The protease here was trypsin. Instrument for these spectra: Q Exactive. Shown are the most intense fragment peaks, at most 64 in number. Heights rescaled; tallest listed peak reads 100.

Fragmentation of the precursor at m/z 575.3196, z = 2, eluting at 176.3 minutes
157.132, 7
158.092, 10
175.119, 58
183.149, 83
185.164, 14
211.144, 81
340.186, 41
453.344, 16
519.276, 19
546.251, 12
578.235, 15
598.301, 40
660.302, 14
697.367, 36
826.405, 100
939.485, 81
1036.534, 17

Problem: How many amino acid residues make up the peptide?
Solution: The peptide has 9 residues.

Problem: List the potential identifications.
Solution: LPLEVFFER, very strong

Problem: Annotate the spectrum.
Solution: 175.12 -> y1, 598.30 -> y4, 697.37 -> y5, 826.41 -> y6, 939.49 -> y7, 1036.53 -> y8, 211.14 -> b2, 158.09 -> y1-NH3, 340.19 -> y5-H2O++, 183.15 -> a2